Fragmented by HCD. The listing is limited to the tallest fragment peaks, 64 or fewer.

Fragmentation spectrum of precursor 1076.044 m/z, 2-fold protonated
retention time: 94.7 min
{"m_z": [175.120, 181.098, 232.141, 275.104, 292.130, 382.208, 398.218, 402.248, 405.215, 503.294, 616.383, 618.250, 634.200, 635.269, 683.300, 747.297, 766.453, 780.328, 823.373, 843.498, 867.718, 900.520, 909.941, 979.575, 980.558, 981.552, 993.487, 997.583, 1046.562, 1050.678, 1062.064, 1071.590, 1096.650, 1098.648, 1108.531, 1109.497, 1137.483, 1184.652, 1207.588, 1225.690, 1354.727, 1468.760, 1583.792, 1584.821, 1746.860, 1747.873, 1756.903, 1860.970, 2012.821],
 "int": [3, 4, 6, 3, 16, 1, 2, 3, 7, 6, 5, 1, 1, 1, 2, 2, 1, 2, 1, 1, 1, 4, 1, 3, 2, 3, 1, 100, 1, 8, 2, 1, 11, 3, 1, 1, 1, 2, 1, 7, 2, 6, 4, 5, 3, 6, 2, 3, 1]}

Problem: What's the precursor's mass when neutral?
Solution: Taking the proton mass 1.00728 off the m/z and then multiplying by 2 gives 2150.073 Da.

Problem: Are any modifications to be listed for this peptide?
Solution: No, there is none to report.

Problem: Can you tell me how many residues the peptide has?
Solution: Residues: 20.

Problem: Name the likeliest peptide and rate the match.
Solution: YQLYDNEEVPGGGIITGIGR [99%]

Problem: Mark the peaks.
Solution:
mz,ion
997.583,y11
292.130,b2
1096.650,y12
405.215,b3
1225.690,y13
1747.873,y17 iso1
503.294,y5
1468.760,y15
232.141,y2
616.383,y6
1583.792,y16
900.520,y10
402.248,y4
275.104,b2-NH3
1746.860,y17
175.120,y1
979.575,y11-H2O
1354.727,y14
980.558,y11-NH3
780.328,b6-NH3
683.300,b5
843.498,y9
1137.483,b9-NH3
382.208,PGGGI internal

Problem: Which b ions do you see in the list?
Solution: b2, b3 and b5.

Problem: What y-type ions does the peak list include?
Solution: y1, y2, y4, y5, y6, y9, y10, y11, y12, y13, y14, y15, y16 and y17.